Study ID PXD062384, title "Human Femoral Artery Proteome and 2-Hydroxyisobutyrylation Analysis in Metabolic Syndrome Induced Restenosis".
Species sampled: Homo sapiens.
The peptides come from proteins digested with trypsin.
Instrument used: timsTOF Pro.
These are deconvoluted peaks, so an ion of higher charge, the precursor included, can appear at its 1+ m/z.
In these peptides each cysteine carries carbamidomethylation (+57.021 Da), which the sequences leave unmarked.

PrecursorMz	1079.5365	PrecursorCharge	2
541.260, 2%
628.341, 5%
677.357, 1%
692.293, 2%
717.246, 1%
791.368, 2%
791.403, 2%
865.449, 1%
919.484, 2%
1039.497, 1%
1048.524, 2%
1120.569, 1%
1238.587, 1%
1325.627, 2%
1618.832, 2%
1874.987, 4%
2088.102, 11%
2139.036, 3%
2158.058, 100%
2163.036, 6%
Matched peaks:
677.357: y7
919.484: y9
1048.524: y10
1618.832: y15
1039.497: b9
2158.058: p
Candidate: (pyro)-QADLEKEELAEELASSLSGR (0.90)
Chemical formula: C90H148N24O37
Precursor mass error: +6.8 ppm
Explained intensity: 73%
Bond coverage: 5 of 19
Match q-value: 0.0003
Species: Homo sapiens
Order not shown by the fragments: Q1-E5, K6-L9, E12-L13, A14-R20